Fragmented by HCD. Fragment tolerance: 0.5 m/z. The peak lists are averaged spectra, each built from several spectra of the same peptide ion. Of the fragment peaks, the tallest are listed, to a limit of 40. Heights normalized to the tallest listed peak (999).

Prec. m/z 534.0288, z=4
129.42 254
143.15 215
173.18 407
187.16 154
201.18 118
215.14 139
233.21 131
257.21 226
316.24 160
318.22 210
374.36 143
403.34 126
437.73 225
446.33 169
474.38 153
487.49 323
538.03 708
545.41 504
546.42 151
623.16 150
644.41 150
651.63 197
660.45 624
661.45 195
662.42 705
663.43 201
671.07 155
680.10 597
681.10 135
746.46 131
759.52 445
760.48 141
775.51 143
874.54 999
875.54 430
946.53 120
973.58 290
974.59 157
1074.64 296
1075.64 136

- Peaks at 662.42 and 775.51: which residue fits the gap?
  Here the gap is 113.09, a match for leucine or isoleucine (L/I) with its residue mass of 113.08.

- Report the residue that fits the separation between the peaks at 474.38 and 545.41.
  The residue matching the gap of 71.03 is alanine (A), residue mass 71.04.

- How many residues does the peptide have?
  Number of residues: 21.

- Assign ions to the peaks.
  474.38 y4 | 545.41 y5 | 660.45 y6 | 759.52 y7 | 874.54 y8 | 437.73 y8++ | 973.58 y9 | 487.49 y9++ | 1074.64 y10 | 538.03 y10++ | 623.16 y12++ | 651.63 y13++ | 680.10 y14++ | 173.18 b3++ | 662.42 b6 | 775.51 b7 | 946.53 b10 | 671.07 y14-H2O++ | 644.41 b6-H2O | 546.42 y5 iso1 | 661.45 y6 iso1 | 663.43 b6 iso1 | 760.48 y7 iso1 | 875.54 y8 iso1 | 974.59 y9 iso1 | 1075.64 y10 iso1

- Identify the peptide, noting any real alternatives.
  TDKPYGIGGGLTVDVDANGRK, probability 99%